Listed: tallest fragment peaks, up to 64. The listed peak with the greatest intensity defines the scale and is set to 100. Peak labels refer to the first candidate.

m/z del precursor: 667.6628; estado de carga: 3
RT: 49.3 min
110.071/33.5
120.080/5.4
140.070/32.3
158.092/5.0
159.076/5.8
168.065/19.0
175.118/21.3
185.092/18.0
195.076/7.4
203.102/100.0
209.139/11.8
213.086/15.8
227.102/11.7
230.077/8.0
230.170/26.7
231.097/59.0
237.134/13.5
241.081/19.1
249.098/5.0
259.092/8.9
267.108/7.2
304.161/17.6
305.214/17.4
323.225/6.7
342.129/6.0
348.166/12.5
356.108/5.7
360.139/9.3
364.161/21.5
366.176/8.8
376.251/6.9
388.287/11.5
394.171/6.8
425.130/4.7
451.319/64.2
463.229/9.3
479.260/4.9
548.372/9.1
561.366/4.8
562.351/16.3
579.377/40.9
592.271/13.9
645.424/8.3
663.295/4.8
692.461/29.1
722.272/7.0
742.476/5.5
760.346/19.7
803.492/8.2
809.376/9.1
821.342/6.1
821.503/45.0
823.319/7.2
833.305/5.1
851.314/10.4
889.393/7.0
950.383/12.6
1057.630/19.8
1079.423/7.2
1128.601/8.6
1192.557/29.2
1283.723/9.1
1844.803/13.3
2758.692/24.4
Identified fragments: y1 +K[TMTpro] 451.32, y2 +Q 579.38, y3 +I 692.46, y4 +E 821.50, y6 +HV 1057.63, y8 +PE 1283.72, b2 +TE 231.10, b3 +E 360.14, y2-H2O 561.37, y2-NH3 562.35, y4-H2O 803.49, b2-H2O 213.09, b3-H2O 342.13, a2 203.10, internal HV-CO 209.14, internal PE 227.10, internal DN 230.08, internal HV 237.13, internal EE-H2O 241.08, internal EH-H2O 249.10, internal EE 259.09, internal EH 267.11, internal EHV-H2O 348.17, internal PEH 364.16, internal EHV 366.18, internal PEHV 463.23, internal HVEI 479.26, internal PEHVE 592.27, imm H 110.07, cleaved tag 305.21
Ranked matches:
- TEEEDNPEHVEIQK[TMTpro] - near certain
Modified residues: a TMTpro tag on K14 | Elemental formula: C78[13C]7H134N20[15N]2O33 | Precursor mass error: +0.3 ppm | Protein: U3 small nucleolar ribonucleoprotein protein MPP10 (Mphosph10, Q810V0) | Position in protein: 486-499 | Organism: Mus musculus | Precursor neutral mass: 1999.967 Da

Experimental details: Taxonomy: Mus musculus. Recorded for this sample: material: chondrocytes; extract: total protein (unenriched); fraction: 12. Enzyme: trypsin. What were the spectra measured on? Orbitrap Fusion Lumos.